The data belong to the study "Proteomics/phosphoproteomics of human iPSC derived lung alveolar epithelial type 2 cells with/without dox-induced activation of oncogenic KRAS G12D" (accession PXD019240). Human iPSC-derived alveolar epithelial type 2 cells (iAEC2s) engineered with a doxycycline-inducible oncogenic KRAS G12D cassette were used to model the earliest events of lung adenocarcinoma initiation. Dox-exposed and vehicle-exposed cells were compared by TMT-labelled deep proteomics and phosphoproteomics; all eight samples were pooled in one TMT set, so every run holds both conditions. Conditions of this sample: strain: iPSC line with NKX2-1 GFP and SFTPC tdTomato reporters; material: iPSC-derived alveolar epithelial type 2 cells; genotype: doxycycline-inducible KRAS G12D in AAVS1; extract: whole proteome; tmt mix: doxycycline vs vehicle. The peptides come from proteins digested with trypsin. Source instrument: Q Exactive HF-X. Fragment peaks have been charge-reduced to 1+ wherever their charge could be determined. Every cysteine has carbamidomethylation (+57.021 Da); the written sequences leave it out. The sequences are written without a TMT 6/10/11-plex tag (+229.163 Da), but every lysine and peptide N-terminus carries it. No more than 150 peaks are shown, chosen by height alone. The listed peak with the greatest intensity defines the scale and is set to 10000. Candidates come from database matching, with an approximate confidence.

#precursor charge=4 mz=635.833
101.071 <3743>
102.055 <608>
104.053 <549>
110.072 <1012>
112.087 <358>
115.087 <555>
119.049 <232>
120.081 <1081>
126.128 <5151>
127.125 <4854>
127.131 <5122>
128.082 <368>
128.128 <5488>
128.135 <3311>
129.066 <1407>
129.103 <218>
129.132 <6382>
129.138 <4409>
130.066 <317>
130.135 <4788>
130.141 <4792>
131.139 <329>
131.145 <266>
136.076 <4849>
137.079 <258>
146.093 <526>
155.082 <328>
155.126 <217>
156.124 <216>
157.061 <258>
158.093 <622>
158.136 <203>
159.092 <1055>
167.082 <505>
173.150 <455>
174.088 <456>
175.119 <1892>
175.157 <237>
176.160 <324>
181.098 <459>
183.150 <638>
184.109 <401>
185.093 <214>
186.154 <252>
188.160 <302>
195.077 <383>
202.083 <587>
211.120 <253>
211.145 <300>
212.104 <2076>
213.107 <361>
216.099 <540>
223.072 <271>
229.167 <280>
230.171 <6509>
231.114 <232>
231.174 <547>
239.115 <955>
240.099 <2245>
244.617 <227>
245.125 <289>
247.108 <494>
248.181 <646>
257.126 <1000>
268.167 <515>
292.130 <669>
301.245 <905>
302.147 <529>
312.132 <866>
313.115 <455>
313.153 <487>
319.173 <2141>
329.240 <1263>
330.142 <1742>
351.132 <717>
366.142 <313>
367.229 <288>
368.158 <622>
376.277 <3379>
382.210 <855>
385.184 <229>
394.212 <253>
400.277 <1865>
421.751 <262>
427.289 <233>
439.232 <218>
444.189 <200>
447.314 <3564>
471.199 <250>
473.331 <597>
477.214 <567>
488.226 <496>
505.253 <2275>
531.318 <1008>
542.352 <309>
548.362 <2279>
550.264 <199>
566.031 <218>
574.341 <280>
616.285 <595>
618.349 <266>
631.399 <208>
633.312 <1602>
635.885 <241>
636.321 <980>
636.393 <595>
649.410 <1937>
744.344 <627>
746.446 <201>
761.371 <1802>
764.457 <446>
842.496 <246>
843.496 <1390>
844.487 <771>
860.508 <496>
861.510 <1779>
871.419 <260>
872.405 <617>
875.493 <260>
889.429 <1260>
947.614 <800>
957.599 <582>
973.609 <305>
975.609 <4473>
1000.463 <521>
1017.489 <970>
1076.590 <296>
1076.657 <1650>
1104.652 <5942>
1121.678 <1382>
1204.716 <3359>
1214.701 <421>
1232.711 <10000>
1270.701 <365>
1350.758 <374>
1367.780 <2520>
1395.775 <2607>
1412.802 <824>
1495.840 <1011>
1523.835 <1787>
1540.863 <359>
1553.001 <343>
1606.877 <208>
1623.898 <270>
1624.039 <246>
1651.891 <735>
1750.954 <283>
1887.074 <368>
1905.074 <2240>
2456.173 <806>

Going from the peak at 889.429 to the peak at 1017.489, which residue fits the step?
It works out to 128.060, which fits glutamine (Q) (residue mass 128.059).

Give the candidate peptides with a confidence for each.
VAMSKEQYQQQQQWGSR
Conf.: high, 99%

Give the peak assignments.
175.119 y1, 319.173 y3, 505.253 y4, 633.312 y5, 761.371 y6, 889.429 y7, 1017.489 y8, 329.240 b1, 400.277 b2, 531.318 b3, 618.349 b4, 975.609 b5, 1104.652 b6, 1232.711 b7, 1395.775 b8, 1523.835 b9, 1651.891 b10, 158.093 y1-17, 245.125 y2-17, 302.147 y3-17, 488.226 y4-17, 244.617 y4-17^2+, 616.285 y5-17, 744.344 y6-17, 871.419 y7-18, 872.405 y7-17, 1000.463 y8-17, 957.599 b5-18, 1214.701 b7-18, 301.245 a1, 947.614 a5, 1076.657 a6, 1204.716 a7, 1367.780 a8, 1495.840 a9, 1623.898 a10, 257.126 internal QQ, 292.130 internal QY, 385.184 internal QQQ, 574.341 internal SKE, 101.071 immonium Q, 102.055 immonium E, 104.053 immonium M, 112.087 immonium R-17, 136.076 immonium Y, 159.092 immonium W, 230.171 cleaved tag, 126.128 reporter, 127.125 reporter, 127.131 reporter, 128.128 reporter, 128.135 reporter, 129.132 reporter, 129.138 reporter, 130.135 reporter, 130.141 reporter, 131.139 reporter, 131.145 reporter, 137.079 immonium Y iso1, 231.174 cleaved tag iso1

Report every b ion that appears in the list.
b1, b2, b3, b4, b5, b6, b7, b8, b9 and b10.